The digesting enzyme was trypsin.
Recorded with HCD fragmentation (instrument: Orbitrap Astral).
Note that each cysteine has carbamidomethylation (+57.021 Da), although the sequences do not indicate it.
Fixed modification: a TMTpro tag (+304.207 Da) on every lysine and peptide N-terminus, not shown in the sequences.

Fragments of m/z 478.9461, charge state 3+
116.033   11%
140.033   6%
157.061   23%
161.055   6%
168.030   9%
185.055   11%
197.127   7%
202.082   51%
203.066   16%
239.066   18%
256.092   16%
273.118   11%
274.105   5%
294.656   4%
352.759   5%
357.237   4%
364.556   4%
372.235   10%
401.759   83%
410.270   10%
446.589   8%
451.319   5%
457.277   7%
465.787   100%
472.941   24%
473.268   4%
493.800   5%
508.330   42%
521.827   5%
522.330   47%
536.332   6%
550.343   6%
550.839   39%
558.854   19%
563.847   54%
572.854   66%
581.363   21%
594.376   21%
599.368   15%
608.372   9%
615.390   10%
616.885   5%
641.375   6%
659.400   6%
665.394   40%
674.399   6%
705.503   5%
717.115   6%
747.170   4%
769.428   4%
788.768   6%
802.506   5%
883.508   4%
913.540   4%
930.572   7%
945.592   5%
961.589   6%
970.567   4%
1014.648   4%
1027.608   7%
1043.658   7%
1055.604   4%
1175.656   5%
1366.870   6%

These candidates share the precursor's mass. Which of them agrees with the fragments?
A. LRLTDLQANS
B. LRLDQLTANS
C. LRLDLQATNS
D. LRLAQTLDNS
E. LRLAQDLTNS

LRLDQLTANS, candidate B. Matching b and y ions: 3 for A, 9 for B, 6 for C, 2 for D and 2 for E.

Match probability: 0.99
Marked peaks:
202.082 → y_2-H2O
203.066 → y_2-NH3
273.118 → y_3-H2O
274.105 → y_3-NH3
401.759 → b_4++
457.277 → b_5-NH3++
465.787 → b_5++
472.941 → precursor-H2O+++
473.268 → precursor-NH3+++
522.330 → b_6++
563.847 → b_7-H2O++
572.854 → b_7++
599.368 → b_8-H2O++
608.372 → b_8++
665.394 → b_9++
802.506 → b_4
913.540 → b_5-NH3
930.572 → b_5
1043.658 → b_6